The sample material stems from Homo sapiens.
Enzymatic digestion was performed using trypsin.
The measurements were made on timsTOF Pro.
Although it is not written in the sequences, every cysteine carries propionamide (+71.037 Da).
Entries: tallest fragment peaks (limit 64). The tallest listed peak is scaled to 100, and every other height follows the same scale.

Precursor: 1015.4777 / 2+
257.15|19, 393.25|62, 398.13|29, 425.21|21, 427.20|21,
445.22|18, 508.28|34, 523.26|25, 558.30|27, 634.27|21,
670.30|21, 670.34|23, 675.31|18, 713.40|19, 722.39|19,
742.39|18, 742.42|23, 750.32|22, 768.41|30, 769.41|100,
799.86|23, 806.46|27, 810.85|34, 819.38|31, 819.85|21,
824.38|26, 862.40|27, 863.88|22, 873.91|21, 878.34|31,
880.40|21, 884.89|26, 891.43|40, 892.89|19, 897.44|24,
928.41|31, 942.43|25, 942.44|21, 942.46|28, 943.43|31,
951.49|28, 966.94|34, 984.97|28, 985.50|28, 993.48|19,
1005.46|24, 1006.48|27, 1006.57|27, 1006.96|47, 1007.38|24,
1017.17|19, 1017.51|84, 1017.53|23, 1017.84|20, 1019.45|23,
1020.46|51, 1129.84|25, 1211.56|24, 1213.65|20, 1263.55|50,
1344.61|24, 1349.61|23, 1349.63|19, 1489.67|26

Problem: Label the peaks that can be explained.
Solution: {"y3 +FVK": 393.25, "y4 +D": 508.28, "y6 +HC": 819.38, "y8 +EA": 1019.45, "y12": 1489.67, "y15(2+) +GTV": 873.91, "y16(2+) +W": 966.94, "b7": 768.41, "b8 +E": 897.44, "b11 +NEA": 1211.56, "b15(2+)": 892.89, "b16(2+) +V": 942.43, "y11-NH3": 1344.61, "b5-H2O": 523.26, "b9-H2O": 993.48, "b14-NH3(2+)": 810.85, "parent-H2O(2+)": 1006.48, "parent-NH3(2+)": 1006.96}

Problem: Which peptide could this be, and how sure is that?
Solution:
  PWGTVQVENEAHCDFVK | secure

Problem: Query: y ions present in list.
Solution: y3, y4, y6, y8, y12, y15 and y16.